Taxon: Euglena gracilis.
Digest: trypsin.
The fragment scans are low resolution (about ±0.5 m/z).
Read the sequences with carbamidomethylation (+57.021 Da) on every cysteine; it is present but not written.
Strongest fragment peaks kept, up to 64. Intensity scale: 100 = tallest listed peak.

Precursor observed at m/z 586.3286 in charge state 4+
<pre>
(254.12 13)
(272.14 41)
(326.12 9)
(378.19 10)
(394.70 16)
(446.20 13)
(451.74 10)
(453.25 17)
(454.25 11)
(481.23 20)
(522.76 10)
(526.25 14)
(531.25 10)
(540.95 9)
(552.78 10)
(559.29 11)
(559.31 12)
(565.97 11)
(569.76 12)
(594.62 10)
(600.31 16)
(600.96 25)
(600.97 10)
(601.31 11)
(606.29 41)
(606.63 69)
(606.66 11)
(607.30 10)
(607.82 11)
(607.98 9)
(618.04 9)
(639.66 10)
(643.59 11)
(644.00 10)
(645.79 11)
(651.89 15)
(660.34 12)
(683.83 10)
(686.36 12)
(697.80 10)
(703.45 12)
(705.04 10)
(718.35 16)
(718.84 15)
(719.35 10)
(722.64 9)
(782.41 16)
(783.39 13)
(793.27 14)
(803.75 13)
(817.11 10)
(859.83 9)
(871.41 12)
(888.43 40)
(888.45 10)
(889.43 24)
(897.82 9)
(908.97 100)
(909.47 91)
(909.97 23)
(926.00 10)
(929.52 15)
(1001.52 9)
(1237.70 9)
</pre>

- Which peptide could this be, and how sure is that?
  LLWIPGVKAPEHLNNTLVGDR
Certainty: 0.99

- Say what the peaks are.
  y2-18 272.14, y4 446.20, b4 526.25, y5 559.31, y10^2 569.76, y17^3 606.63, y6 660.34, y13^2 718.35, y14^2 782.41, y8-17 871.41, y8 888.43, y17^2 908.97, y9 1001.52

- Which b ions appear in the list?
  b4.

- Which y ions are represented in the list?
  y4, y5, y6, y8, y9, y10, y13, y14 and y17.